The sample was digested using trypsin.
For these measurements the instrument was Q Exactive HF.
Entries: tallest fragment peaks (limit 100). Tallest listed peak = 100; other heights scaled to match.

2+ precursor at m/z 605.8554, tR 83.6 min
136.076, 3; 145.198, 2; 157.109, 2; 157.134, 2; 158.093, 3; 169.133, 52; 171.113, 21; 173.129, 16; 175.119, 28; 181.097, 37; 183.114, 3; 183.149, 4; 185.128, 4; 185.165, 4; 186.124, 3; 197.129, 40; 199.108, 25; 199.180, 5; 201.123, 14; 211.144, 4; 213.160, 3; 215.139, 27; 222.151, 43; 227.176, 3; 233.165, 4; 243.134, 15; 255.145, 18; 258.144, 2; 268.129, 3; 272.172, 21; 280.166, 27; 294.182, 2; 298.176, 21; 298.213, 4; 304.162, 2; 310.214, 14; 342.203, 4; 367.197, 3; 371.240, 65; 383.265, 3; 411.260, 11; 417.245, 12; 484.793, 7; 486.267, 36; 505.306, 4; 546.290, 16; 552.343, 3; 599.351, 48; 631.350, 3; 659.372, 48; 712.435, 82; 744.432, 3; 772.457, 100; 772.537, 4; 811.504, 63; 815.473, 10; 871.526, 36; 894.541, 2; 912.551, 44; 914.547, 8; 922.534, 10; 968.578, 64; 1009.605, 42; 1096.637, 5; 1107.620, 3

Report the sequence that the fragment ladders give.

The precursor sits at m/z 605.8554 with charge 2+, so the neutral mass is 1209.696 Da.

y-ion series, C-terminus onward, starting at 19.018 (water plus a proton):
y1 175.119: +156.101 = R
y2 304.162: +129.043 = E
y3 417.245: +113.083 = L/I
y4 546.290: +129.045 = E
y5 659.372: +113.082 = L/I
y6 772.457: +113.085 = L/I
y7 871.526: +99.069 = V
y8 968.578: +97.052 = P
From: last y ion; to: whole peptide (MH+); difference: 242.13 = a gap that may be E + L/I, or K + N (this step gives no order)

Take a proton (1.007) as the start and read the b series from the N-terminus:
b2 243.134: +242.127 = a gap that may be E + L/I, or K + N (this step gives no order)
b 552.343: +309.209 = a stretch of undetermined residues

Partial sequence: [gap 242.127]PVLLELER. Each L may be isoleucine.

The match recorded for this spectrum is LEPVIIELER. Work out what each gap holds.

Gap 242.127 -> LE (242.127)
Total: 1209.697 Da calculated, 1209.696 Da from the precursor.

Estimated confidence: confident
Interpreted peaks:
- y1, 175.119
- y2, 304.162
- y3, 417.245
- y4, 546.290
- y5, 659.372
- y6, 772.457
- y7, 871.526
- y8, 968.578
- y8^2, 484.793
- b2, 243.134
- b5, 552.343
- y1-18, 157.109
- y1-17, 158.093
- a2, 215.139
- internal PVI, 310.214
Looks chimeric with: ALLVALANTGIR (2+, m/z 606.38): b2 185.128, b3 298.213, y6 631.350, y7 744.432, y8 815.473, y9 914.547